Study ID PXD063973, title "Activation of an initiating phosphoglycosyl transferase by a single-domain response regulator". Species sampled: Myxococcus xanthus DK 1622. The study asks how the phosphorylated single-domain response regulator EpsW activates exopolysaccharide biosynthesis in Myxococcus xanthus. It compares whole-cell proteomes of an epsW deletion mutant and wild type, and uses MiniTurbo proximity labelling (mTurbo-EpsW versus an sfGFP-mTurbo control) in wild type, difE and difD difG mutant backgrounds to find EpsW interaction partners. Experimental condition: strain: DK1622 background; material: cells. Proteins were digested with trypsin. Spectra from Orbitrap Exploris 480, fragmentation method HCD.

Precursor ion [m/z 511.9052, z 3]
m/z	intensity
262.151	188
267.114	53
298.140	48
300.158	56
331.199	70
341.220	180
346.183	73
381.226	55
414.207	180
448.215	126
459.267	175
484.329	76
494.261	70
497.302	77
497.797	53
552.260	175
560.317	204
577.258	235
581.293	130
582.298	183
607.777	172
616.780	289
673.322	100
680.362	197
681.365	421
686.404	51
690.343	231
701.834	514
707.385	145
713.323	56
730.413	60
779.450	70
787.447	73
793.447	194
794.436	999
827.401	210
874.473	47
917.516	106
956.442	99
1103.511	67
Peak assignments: 262.151 y2, 448.215 y4, 577.258 y5, 690.343 y6, 827.401 y7, 414.207 y7^2+, 956.442 y8, 1103.511 y9, 552.260 y9^2+, 616.780 y10^2+, 673.322 y11^2+, 701.834 y12^2+, 607.777 y10-H2O^2+, 300.158 int. GIE
Rank 1: MGIEFEHIEGESR - 0.99
Calculated mass: 1532.6929 Da
Error: +0.5 ppm
Share of listed intensity explained: 41%
Bond coverage: 10 of 12
From protein: Arginine--tRNA ligase (argS, Q1D785)
Residues: 248-260
Organism: Myxococcus xanthus
Stretches of unproven order: G10-E11, S12-R13